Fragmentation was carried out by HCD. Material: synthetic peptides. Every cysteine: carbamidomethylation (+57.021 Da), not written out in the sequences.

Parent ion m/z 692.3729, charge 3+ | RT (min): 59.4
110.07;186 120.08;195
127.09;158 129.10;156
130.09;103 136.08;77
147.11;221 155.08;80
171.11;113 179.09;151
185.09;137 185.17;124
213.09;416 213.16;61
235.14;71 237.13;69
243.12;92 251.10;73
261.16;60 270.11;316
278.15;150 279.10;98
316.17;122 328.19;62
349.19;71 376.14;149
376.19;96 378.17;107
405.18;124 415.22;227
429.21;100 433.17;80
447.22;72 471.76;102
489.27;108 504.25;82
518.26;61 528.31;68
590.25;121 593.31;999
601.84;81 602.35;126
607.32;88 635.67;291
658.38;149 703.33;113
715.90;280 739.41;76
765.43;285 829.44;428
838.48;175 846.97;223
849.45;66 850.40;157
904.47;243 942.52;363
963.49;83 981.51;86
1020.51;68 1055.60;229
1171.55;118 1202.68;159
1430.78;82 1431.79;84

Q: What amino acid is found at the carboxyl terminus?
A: K = lysine.

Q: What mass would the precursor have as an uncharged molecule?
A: That works out to 2074.097 Da: (m/z − 1.00728) × 3.

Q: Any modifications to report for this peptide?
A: No, none.

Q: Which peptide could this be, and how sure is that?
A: LGPDYVDLFIIHVPFAMK [0.99]

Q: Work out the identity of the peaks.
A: y5 = 593.31, y7 = 829.44, internal PD = 213.09, y8 = 942.52, internal GPD = 270.11, y16^3 = 635.67, y13^2 = 765.43, y12^2 = 715.90, y15^2 = 904.47, y9 = 1055.60, y7^2 = 415.22, y14^2 = 846.97, y1 = 147.11, F immonium = 120.08, H immonium = 110.07, y10 = 1202.68, internal GP-28 = 127.09, y1-18 = 129.10, y2 = 278.15, y11^2 = 658.38, internal PD-28 = 185.09, internal PFA = 316.17, internal PDYVD = 590.25, b2 = 171.11, internal PDYVDL = 703.33, internal DLFI = 489.27, internal DYV = 378.17, y1-17 = 130.09, y8^2 = 471.76, internal DY = 279.10, internal DLF = 376.19, y17^2 = 981.51, y12 13C = 1431.79, y12 = 1430.78, y10^2 = 601.84, internal GP = 155.08, internal GPDY = 433.17, Y immonium = 136.08, internal DY-28 = 251.10, y3 = 349.19, internal HV = 237.13, y9^2 = 528.31, b9 = 1020.51, internal VDL = 328.19, internal LF = 261.16